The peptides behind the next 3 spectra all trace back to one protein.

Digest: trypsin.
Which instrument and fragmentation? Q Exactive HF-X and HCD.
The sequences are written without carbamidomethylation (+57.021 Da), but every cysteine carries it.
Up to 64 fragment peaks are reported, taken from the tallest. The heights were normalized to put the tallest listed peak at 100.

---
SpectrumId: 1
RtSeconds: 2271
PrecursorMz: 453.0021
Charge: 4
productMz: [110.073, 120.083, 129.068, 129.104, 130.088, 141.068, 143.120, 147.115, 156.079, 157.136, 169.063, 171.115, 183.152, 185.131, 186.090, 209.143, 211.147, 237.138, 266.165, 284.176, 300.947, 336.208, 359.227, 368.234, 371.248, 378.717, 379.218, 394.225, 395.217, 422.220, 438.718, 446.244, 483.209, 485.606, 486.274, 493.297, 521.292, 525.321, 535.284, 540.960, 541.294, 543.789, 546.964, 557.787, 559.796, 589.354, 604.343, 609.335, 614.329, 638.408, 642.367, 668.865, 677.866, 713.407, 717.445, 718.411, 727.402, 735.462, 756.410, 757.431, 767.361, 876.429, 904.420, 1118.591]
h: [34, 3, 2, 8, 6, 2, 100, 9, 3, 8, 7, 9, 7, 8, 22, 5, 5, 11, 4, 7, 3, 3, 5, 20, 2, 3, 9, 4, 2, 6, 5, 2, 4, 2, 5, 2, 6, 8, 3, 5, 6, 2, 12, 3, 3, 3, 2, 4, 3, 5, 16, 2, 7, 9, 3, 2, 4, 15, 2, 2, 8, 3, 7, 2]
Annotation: imm H = 110.073 | y1-H2O+ = 129.104 | y1-NH3+ = 130.088 | a2+ = 143.120 | y1+ = 147.115 | b2+ = 171.115 | internal-PL-CO = 183.152 | internal-GQ = 186.090 | internal-VH-CO = 209.143 | internal-PL = 211.147 | internal-VH = 237.138 | y2-H2O+ = 266.165 | y2+ = 284.176 | internal-VHV = 336.208 | y6++ = 368.234 | y3-H2O+ = 394.225 | internal-GQVH = 422.220 | internal-HVMD = 483.209 | y4+ = 525.321 | y14+++ = 546.964 | y9++ = 559.796 | internal-PLIQH = 589.354 | y10++ = 609.335 | y5+ = 638.408 | y11-H2O++ = 668.865 | y11++ = 677.866 | y12++ = 727.402 | y6+ = 735.462 | y9+ = 1118.591
Suggested sequence: GIGQVHVMDHPLIQHK - 99%

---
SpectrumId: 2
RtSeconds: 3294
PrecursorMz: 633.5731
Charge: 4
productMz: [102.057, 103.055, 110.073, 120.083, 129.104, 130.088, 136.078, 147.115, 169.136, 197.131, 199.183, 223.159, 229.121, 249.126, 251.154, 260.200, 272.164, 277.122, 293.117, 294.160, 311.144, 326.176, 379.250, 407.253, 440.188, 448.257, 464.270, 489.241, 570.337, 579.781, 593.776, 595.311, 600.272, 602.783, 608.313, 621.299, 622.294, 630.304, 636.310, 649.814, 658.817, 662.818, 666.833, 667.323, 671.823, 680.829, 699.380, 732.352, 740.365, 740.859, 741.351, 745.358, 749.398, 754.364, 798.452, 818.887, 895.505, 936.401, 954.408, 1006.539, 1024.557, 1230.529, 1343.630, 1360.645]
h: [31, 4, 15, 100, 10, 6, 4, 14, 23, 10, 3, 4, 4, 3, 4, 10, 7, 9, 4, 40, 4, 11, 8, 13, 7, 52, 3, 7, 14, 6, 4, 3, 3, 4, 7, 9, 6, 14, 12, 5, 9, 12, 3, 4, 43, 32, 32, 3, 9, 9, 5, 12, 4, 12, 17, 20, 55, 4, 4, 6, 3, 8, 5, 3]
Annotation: imm E = 102.057 | imm H = 110.073 | imm F = 120.083 | a2+ = 129.104 | y1-NH3+ = 130.088 | imm Y = 136.078 | y1+ = 147.115 | internal-PV-CO = 169.136 | internal-PV = 197.131 | internal-HI-CO = 223.159 | internal-VE = 229.121 | internal-TF = 249.126 | internal-HI = 251.154 | y2+ = 260.200 | internal-FE = 277.122 | internal-EY = 293.117 | b3+ = 294.160 | internal-YF = 311.144 | internal-EPV = 326.176 | internal-EYF = 440.188 | y7++ = 448.257 | b5+ = 464.270 | internal-PVEY = 489.241 | y4+ = 570.337 | b10++ = 579.781 | b6+ = 595.311 | b11-H2O++ = 621.299 | b11++ = 630.304 | internal-PVEYF = 636.310 | b12-H2O++ = 671.823 | b12++ = 680.829 | y5+ = 699.380 | b7-H2O+ = 740.365 | b13-H2O++ = 745.358 | internal-PVEYFI = 749.398 | b13++ = 754.364 | y6+ = 798.452 | b14++ = 818.887 | y7+ = 895.505 | y8-H2O+ = 1006.539 | y8+ = 1024.557 | b12-NH3+ = 1343.630 | b12+ = 1360.645
Suggested sequence: VGHIGMYRDETTFEPVEYFIK - 99%

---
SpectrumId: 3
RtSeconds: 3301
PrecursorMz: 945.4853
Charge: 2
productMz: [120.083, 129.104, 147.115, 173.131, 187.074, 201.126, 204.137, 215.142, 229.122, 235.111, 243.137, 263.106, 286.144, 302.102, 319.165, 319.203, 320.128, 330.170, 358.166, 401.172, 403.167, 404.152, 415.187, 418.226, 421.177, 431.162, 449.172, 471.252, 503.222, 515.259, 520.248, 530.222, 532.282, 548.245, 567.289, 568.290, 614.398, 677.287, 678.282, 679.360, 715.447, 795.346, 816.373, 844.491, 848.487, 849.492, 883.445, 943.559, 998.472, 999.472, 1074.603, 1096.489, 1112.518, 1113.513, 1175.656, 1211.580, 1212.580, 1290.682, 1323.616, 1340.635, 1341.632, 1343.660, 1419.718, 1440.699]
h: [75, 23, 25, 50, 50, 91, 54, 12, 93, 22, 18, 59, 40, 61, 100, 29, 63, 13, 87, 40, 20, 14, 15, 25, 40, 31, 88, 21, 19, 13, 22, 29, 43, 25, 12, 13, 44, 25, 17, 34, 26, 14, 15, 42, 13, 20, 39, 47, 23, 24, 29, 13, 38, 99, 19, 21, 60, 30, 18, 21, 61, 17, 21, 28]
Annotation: y1-H2O+ = 129.104 | y1+ = 147.115 | a2+ = 201.126 | b2+ = 229.122 | y3+ = 319.203 | a3+ = 330.170 | b3+ = 358.166 | b4+ = 471.252 | y6+ = 614.398 | y7+ = 715.447 | b7+ = 816.373 | y8+ = 844.491 | y9+ = 943.559 | y10+ = 1074.603 | y11+ = 1175.656 | y12+ = 1290.682 | y13+ = 1419.718
Suggested sequence: DLELEDTMVETPVVTAK - 99%

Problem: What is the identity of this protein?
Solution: Uracil phosphoribosyltransferase (upp, A0A2X0SG18, Brochothrix thermosphacta).

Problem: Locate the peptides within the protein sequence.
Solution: GIGQVHVMDHPLIQHK (2-17), DLELEDTMVETPVVTAK (49-65), VGHIGMYRDETTFEPVEYFIK (99-119).

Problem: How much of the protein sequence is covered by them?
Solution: They cover 26% of the protein, 54 of its 211 residues.